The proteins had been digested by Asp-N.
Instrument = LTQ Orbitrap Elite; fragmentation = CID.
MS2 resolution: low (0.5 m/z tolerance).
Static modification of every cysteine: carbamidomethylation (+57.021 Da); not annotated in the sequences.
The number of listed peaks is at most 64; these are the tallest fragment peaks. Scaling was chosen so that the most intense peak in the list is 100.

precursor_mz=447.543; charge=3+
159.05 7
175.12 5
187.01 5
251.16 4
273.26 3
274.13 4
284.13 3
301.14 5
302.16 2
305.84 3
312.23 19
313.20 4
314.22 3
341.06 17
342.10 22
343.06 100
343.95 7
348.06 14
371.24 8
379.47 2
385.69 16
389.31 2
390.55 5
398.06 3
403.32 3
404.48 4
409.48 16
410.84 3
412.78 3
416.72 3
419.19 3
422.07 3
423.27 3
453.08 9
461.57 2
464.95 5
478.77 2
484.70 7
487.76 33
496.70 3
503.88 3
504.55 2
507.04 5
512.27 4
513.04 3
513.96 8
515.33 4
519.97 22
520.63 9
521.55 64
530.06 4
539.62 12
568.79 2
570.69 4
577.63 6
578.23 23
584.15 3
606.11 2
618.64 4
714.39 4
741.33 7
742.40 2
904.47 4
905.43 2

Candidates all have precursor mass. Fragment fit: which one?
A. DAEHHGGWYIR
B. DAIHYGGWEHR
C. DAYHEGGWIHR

Pick B, DAIHYGGWEHR.

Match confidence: 99%
Fragment annotation: 175.12 -> y1, 187.01 -> b2, 312.23 -> y2, 343.06 -> y5^2, 348.06 -> y8^3, 371.24 -> y6^2, 385.69 -> y9^3, 409.48 -> y10^3, 419.19 -> b4-18, 453.08 -> y7^2, 521.55 -> y8^2, 578.23 -> y9^2, 714.39 -> b7, 741.33 -> y6, 742.40 -> y6 M+1, 904.47 -> y7, 905.43 -> y7 M+1